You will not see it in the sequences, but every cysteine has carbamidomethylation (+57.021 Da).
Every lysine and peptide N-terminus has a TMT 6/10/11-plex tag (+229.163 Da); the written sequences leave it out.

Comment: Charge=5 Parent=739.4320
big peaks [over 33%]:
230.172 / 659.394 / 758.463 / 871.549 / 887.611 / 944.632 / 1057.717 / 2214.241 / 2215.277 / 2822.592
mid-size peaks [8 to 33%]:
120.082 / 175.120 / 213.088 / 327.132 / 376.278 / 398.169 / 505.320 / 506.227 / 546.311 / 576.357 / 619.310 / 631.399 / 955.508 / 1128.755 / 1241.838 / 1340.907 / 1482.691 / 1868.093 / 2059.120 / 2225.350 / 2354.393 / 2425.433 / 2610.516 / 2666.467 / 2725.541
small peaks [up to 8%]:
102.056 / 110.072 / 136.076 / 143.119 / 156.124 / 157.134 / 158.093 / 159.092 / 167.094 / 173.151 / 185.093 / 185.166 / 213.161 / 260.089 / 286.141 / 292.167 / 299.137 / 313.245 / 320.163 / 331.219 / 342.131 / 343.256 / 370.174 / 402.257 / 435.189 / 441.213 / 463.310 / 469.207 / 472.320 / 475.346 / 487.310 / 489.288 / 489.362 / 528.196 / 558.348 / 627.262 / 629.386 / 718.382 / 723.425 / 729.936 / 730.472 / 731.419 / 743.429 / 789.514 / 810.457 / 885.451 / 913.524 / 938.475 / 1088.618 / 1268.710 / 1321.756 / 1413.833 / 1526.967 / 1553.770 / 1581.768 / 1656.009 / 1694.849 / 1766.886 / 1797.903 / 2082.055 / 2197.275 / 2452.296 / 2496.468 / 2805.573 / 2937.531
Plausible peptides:
1. TASGIVIPDNAAEKPDQ(deam)GEVLAIGPGKK (confident)
Modifications: deamidation on Q17; Formula: C153[13C]16H282N36[15N]4O50; Calculated mass: 3692.1172 Da; Intensity explained: 68%; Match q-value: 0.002; From protein: Co-chaperonin GroES (groES, Q0KDR8); Taxon: Cupriavidus necator; Neutral mass: 3692.124 Da; Stretches of unproven order: P15-D16, G18-E19, P25-K27
Annotated peaks: 376.278 y1, 887.611 y4, 944.632 y5, 1057.717 y6, 1128.755 y7, 1241.838 y8, 1340.907 y9, 1526.967 y11, 1656.009 y12, 1868.093 y14, 2225.350 y15, 2354.393 y16, 2425.433 y17, 2496.468 y18, 2610.516 y19, 2725.541 y20, 2822.592 y21, 331.219 b1, 402.257 b2, 489.288 b3, 546.311 b4, 659.394 b5, 758.463 b6, 871.549 b7, 1268.710 b11, 913.524 b14++, 2452.296 b20, 2805.573 y21-NH3, 631.399 a5, 730.472 a6, 185.093 int PD-CO, 185.166 int IV-CO, 213.088 int PD, 213.161 int IV, 286.141 int GEV, 327.132 int PDN, 342.131 int PDQ(deam), 398.169 int PDNA, 469.207 int PDNAA, 487.310 int EK, 528.196 int PDQ(deam)GE, 558.348 int AEK, 627.262 int PDQ(deam)GEV, 629.386 int AAEK, 102.056 imm E, 230.172 tag ion

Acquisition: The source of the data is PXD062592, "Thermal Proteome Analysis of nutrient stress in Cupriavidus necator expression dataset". The sample was prepared from Cupriavidus necator H16. The study examines how Cupriavidus necator H16 responds to nitrogen limitation, which induces PHA bioplastic production. Cells were grown 48 h in minimal gluconate medium with full or limited ammonium. They were compared by expression proteomics and by TMT-labelled thermal proteome profiling of intact cells across a heat gradient. Recorded for this sample: strain: H16; material: cells. Proteolytic enzyme: trypsin. MS used: Q Exactive. Peaks come from MaxQuant's processed lists, in which most multiply charged fragments are given as 1+.